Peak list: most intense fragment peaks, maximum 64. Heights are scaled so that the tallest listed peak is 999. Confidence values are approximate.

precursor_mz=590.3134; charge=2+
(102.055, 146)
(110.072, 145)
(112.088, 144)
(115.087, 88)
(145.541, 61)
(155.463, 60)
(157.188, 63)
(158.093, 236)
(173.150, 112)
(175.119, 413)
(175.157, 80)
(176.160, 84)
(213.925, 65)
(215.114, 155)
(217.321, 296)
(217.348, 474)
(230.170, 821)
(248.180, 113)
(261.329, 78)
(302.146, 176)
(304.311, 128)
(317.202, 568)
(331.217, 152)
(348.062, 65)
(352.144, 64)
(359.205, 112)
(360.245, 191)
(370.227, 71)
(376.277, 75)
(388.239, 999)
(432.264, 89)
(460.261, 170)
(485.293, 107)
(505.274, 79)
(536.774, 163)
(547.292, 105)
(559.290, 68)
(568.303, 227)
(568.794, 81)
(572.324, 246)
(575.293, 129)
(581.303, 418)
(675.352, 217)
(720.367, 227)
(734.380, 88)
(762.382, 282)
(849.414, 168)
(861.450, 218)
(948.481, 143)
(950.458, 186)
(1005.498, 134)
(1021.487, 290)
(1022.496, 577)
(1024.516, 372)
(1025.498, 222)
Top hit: (tmt)-TESQSVSGR (prob. 0.99)
PTMs: a TMT 6/10/11-plex tag on the N-terminus; Formula: C44[13C]4H83N14[15N]O19; Monoisotopic mass: 1178.6094 Da; Mass error: +2.4 ppm; Explained intensity: 40%; Bonds covered: 8 of 8; Species: Rattus norvegicus; Precursor neutral mass: 1178.612 Da; Residues whose order the peaks leave open: none
Peak annotations: 175.119 y1, 505.274 y5, 720.367 y7, 849.414 y8, 331.217 b1, 460.261 b2, 547.292 b3, 675.352 b4, 762.382 b5, 861.450 b6, 948.481 b7, 1005.498 b8, 158.093 y1-NH3, 215.114 y2-NH3, 302.146 y3-NH3, 432.264 a2, 581.303 precursor-H2O^2+, 102.055 Imm-E, 112.088 Imm-R-NH3, 230.170 tag ion

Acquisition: Species: Rattus norvegicus. Sample details: material: adenohypophysis; multiplexed conditions: negative control and GnRH (gonadorelin) treated. enzyme=trypsin. The instrument was Q Exactive HF, and the fragmentation method was HCD.